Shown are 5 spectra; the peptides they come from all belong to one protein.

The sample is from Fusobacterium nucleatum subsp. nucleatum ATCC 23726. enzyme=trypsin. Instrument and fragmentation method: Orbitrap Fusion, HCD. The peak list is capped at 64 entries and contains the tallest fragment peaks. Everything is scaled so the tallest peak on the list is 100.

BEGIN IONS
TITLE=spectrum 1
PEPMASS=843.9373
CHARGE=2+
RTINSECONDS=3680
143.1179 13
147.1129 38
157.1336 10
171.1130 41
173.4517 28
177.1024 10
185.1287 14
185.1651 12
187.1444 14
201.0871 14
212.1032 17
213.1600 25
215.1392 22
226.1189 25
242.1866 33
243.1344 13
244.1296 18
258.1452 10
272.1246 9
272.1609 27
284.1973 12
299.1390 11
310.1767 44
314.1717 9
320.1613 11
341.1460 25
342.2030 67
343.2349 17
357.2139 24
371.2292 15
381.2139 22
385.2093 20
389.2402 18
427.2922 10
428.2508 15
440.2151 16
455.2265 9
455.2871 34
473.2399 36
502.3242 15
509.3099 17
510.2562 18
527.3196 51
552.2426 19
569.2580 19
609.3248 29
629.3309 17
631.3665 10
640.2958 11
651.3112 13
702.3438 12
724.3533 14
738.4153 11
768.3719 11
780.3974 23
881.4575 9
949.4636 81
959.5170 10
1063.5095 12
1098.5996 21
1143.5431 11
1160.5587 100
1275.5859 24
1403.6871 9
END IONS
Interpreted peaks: 147.1129 (y1) | 310.1767 (y2) | 381.2139 (y3) | 510.2562 (y4) | 609.3248 (y5) | 724.3533 (y6) | 949.4636 (y8) | 1063.5095 (y9) | 1160.5587 (y10) | 1275.5859 (y11) | 1403.6871 (y12) | 702.3438 (y12(2+)) | 171.1130 (b2) | 284.1973 (b3) | 527.3196 (b5) | 738.4153 (b7) | 1143.5431 (y10-NH3) | 509.3099 (b5-H2O) | 143.1179 (a2) | 157.1336 (int AI-CO) | 185.1287 (int AI) | 201.0871 (int EA) | 212.1032 (int PN) | 226.1189 (int PQ) | 242.1866 (int IK) | 244.1296 (int KD) | 341.1460 (int PQD) | 357.2139 (int IKD) | 428.2508 (int AIKD) | 440.2151 (int PQDV) | 455.2265 (int KDPN) | 552.2426 (int PNPQD) | 569.2580 (int PQDVE) | 640.2958 (int PQDVEA) | 651.3112 (int PNPQDV)
Assignment: VAIKDPNPQDVEAYK 99%

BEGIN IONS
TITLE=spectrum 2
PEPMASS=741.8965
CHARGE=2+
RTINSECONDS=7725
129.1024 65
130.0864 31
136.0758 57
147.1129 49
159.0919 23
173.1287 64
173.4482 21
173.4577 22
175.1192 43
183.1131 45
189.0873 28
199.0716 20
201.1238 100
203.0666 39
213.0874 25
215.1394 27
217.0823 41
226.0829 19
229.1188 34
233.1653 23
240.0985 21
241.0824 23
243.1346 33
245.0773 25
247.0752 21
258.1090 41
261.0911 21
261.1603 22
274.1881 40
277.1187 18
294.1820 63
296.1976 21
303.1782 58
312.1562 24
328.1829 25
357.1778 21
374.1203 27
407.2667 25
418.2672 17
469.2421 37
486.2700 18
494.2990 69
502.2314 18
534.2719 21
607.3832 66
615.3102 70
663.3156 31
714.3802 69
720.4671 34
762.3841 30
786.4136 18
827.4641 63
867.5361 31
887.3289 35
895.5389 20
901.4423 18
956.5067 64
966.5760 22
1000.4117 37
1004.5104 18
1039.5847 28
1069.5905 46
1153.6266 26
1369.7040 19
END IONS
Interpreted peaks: 147.1129 (y1) | 294.1820 (y2) | 407.2667 (y3) | 494.2990 (y4) | 607.3832 (y5) | 720.4671 (y6) | 867.5361 (y7) | 1039.5847 (y9) | 1153.6266 (y10) | 1369.7040 (y12) | 201.1238 (b2) | 129.1024 (y1-H2O) | 130.0864 (y1-NH3) | 183.1131 (b2-H2O) | 312.1562 (b3-H2O) | 173.1287 (a2)
Assignment: ISENGDFILSLFK 99%

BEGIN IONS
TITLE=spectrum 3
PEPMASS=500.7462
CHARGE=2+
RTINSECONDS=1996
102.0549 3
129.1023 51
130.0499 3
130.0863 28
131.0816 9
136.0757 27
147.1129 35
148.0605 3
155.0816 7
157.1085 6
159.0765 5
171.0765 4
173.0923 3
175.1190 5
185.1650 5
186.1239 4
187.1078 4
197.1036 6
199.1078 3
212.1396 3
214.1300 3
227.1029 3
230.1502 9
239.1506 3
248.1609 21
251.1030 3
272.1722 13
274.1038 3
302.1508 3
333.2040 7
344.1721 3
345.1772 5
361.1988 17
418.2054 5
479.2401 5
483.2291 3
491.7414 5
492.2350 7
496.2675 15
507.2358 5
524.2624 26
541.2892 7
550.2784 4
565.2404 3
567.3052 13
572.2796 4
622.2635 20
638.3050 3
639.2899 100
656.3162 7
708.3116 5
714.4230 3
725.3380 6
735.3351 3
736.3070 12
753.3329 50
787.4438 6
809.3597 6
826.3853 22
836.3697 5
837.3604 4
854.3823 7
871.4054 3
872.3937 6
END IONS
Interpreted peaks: 147.1129 (y1) | 248.1609 (y2) | 214.1300 (b2) | 361.1988 (b3) | 524.2624 (b4) | 639.2899 (b5) | 753.3329 (b6) | 854.3823 (b7) | 129.1023 (y1-H2O) | 130.0863 (y1-NH3) | 230.1502 (y2-H2O) | 345.1772 (y3-NH3) | 197.1036 (b2-NH3) | 344.1721 (b3-NH3) | 507.2358 (b4-NH3) | 622.2635 (b5-NH3) | 736.3070 (b6-NH3) | 836.3697 (b7-H2O) | 837.3604 (b7-NH3) | 333.2040 (a3) | 496.2675 (a4) | 725.3380 (a6) | 826.3853 (a7) | 491.7414 (precursor-H2O(2+)) | 492.2350 (precursor-NH3(2+)) | 136.0757 (imm Y)
Assignment: RGFYDNTK 99%

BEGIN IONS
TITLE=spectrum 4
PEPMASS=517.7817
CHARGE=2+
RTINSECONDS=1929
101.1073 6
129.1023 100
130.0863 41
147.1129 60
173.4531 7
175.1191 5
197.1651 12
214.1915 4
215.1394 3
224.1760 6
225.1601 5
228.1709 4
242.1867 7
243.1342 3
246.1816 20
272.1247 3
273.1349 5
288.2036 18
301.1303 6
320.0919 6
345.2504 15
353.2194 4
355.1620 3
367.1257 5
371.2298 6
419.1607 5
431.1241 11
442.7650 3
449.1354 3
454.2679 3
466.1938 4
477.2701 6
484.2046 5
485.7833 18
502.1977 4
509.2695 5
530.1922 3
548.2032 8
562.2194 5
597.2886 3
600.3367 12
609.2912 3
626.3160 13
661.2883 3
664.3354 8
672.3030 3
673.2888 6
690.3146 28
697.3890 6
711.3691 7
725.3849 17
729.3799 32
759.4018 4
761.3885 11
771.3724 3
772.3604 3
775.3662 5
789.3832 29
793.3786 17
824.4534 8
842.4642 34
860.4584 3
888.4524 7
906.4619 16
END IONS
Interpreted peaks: 147.1129 (y1) | 246.1816 (y2) | 345.2504 (y3) | 664.3354 (y6) | 793.3786 (y7) | 906.4619 (y8) | 242.1867 (b2) | 371.2298 (b3) | 690.3146 (b6) | 789.3832 (b7) | 888.4524 (b8) | 129.1023 (y1-H2O) | 130.0863 (y1-NH3) | 228.1709 (y2-H2O) | 600.3367 (y6-CH4SO) | 729.3799 (y7-CH4SO) | 775.3662 (y7-H2O) | 842.4642 (y8-CH4SO) | 224.1760 (b2-H2O) | 225.1601 (b2-NH3) | 353.2194 (b3-H2O) | 454.2679 (b4-CH4SO) | 626.3160 (b6-CH4SO) | 672.3030 (b6-H2O) | 673.2888 (b6-NH3) | 725.3849 (b7-CH4SO) | 771.3724 (b7-H2O) | 772.3604 (b7-NH3) | 824.4534 (b8-CH4SO) | 101.1073 (a1) | 214.1915 (a2) | 761.3885 (a7) | 860.4584 (a8) | 485.7833 (precursor-CH4SO(2+)) | 509.2695 (precursor-NH3(2+)) | 215.1394 (int LE-CO) | 243.1342 (int LE) | 272.1247 (int GDV) | 320.0919 (int M[Oxidation]GD) | 419.1607 (int M[Oxidation]GDV) | 449.1354 (int EM[Oxidation]GD)
Assignment: KLEM[Oxidation]GDVVK 99%

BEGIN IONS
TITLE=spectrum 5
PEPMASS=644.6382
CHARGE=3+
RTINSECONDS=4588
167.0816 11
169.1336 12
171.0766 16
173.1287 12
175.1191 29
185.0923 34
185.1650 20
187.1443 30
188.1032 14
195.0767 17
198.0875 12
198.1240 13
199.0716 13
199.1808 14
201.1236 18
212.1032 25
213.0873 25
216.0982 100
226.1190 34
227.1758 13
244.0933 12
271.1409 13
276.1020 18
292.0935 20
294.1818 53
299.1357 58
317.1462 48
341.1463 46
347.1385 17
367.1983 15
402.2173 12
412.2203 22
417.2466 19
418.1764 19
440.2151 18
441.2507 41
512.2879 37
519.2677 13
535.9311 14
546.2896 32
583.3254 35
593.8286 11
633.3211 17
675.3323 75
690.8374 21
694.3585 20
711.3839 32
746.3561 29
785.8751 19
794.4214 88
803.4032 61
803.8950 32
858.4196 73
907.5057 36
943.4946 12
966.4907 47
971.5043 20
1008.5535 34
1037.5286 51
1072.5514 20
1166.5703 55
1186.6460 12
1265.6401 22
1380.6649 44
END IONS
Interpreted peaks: 175.1191 (y1) | 417.2466 (y3) | 546.2896 (y4) | 675.3323 (y5) | 402.2173 (y6(2+)) | 966.4907 (y7) | 1037.5286 (y8) | 519.2677 (y8(2+)) | 1166.5703 (y9) | 1265.6401 (y10) | 633.3211 (y10(2+)) | 1380.6649 (y11) | 690.8374 (y11(2+)) | 535.9311 (y13(3+)) | 213.0873 (b2) | 746.3561 (y12-NH3(2+)) | 195.0767 (b2-H2O) | 185.0923 (a2) | 299.1357 (a3) | 341.1463 (int PQD) | 440.2151 (int PQDV)
Assignment: DPNPQDVEAYKEELER 99%

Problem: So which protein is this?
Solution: Peptidyl-prolyl cis-trans isomerase (HMPREF0397_1674, D5REN9).

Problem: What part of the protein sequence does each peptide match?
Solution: RGFYDNTK (77-84), KLEMGDVVK (172-180), ISENGDFILSLFK (184-196), VAIKDPNPQDVEAYK (216-230), DPNPQDVEAYKEELER (220-235).

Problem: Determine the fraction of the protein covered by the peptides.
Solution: They cover 18% of the protein, 50 of its 274 residues.